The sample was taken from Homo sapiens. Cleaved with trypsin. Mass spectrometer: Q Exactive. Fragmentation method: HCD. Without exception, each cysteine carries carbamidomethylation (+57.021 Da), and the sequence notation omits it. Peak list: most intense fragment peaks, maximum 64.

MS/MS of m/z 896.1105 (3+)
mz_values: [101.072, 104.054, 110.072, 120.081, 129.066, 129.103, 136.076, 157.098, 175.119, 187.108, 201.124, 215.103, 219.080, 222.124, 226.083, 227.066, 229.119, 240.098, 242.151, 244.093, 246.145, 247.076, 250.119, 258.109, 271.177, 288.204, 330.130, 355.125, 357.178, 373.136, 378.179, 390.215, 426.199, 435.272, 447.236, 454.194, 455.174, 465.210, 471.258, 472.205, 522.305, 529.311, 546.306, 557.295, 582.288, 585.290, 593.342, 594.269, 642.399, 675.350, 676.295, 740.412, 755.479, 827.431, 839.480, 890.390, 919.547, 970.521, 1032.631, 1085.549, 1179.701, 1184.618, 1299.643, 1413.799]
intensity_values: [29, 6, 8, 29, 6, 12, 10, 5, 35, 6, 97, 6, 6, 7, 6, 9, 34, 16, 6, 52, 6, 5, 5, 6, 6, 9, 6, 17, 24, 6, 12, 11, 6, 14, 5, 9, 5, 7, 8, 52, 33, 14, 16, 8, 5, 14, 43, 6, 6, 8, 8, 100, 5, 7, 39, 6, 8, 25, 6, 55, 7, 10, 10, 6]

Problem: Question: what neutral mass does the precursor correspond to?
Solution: The value is 2685.310 Da, the product of (m/z − 1.00728) and 3.

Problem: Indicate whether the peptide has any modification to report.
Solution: Yes, this peptide carries a diglycine remnant of ubiquitin on K6.

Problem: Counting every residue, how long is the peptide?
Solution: A total of 22 residues.

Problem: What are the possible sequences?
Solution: DIQDLK[+114.0429]FGVEQDVDMVFASFIR - confident

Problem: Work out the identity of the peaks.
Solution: imm. Q (101.072) | imm. M (104.054) | imm. F (120.081) | int. GV-CO (129.103) | int. GV (157.098) | y1 (175.119) | int. DV-CO (187.108) | a2 (201.124) | int. DV (215.103) | int. DM-CO (219.080) | b2 (229.119) | int. EQ-H2O (240.098) | int. IQ (242.151) | int. QD (244.093) | int. DM (247.076) | int. EQ (258.109) | y2-NH3 (271.177) | y2 (288.204) | int. DVD (330.130) | int. EQD-H2O (355.125) | b3 (357.178) | int. EQD (373.136) | int. K[+114.0429]F (390.215) | y3 (435.272) | int. K[+114.0429]FG (447.236) | b4-H2O (454.194) | b4-NH3 (455.174) | int. DLK[+114.0429] (471.258) | b4 (472.205) | y4 (522.305) | int. K[+114.0429]FGV (546.306) | a5 (557.295) | b5 (585.290) | y5 (593.342) | y6 (740.412) | b6 (827.431) | y7 (839.480) | y8 (970.521) | y9 (1085.549) | y10 (1184.618) | y11 (1299.643)

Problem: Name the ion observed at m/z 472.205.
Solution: Ion: b4. m/z: 472.205. Corresponds to the first 4 residues (DIQD), charge 1+.

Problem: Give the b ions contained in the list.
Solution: b2, b3, b4, b5 and b6.